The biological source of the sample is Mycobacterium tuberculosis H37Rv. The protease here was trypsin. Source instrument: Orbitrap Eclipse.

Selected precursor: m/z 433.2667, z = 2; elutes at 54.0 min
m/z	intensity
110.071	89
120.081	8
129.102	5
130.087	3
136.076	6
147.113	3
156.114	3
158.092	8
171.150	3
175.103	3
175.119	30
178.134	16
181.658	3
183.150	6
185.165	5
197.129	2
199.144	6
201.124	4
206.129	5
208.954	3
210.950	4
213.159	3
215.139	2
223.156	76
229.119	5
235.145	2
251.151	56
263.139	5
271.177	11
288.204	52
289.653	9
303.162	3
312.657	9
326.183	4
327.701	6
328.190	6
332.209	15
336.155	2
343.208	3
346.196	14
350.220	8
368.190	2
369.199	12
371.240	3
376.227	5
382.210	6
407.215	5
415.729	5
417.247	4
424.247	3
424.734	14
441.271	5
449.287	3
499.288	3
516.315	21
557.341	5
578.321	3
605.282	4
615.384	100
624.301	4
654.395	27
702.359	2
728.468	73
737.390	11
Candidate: HLVVELR, probability 99%
Modified residues: none; Molecular formula: C39H68N12O10; Monoisotopic mass: 864.5181 Da; Error: +0.8 ppm; Intensity explained: 71%; Backbone bonds with an ion: 6 of 6; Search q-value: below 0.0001
Assignments: 110.071: imm H | 158.092: y1-NH3 | 171.150: internal-VV-CO | 175.119: y1 | 185.165: internal-LV-CO | 199.144: internal-VV | 201.124: internal-VE-CO | 213.159: internal-LV | 223.156: a2 | 229.119: internal-VE | 251.151: b2 | 271.177: y2-NH3 | 288.204: y2 | 328.190: internal-VVE | 332.209: b3-H2O | 350.220: b3 | 417.247: y3 | 441.271: internal-LVVE | 449.287: b4 | 499.288: y4-NH3 | 516.315: y4 | 615.384: y5 | 728.468: y6